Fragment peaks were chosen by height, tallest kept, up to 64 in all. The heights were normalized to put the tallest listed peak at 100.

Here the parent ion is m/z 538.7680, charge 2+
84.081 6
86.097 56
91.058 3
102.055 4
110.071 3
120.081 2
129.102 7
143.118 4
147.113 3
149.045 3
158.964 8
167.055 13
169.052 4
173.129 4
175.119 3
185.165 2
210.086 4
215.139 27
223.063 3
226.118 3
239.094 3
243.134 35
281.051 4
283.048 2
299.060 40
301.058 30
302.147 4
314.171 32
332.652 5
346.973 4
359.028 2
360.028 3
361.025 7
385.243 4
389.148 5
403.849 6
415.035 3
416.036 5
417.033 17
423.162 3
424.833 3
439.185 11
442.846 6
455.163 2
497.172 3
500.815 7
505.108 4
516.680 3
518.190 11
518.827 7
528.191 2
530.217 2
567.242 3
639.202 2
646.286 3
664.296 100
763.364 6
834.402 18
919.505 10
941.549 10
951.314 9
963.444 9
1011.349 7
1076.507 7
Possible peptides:
#1 IEAVPQM[Dioxidation]EK (prob. 90%)
Calculated monoisotopic mass: 1075.5220 Da
Intensity explained: 55%
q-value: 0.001
Protein's organism: Nitrososphaera viennensis
Neutral mass: 1075.521 Da
What each peak is: immonium K-NH3 84.081, immonium L/I 86.097, immonium E 102.055, y1-H2O 129.102, y1 147.113, a2 215.139, internal PQ 226.118, b2 243.134, b3 314.171, y5++ 332.652, internal PQM[Dioxidation] 389.148, y3 439.185, internal PQM[Dioxidation]E 518.190, y4 567.242, y5-H2O 646.286, y5 664.296, y6 763.364, y7 834.402, y8 963.444

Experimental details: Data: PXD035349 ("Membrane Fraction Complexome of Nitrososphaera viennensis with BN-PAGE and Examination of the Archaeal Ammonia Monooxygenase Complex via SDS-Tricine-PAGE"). The sample comes from Nitrososphaera viennensis EN76. Sample conditions: strain: EN76; material: membrane fraction; medium: freshwater medium with ammonium chloride and pyruvate; setting: continuous bioreactor culture; extract: n-dodecyl-beta-D-maltoside solubilised membrane proteins, gel bands. Cleavage enzyme: trypsin. Spectrometer: Q Exactive HF. Fragments with a clear isotope pattern were recalculated as singly charged ions.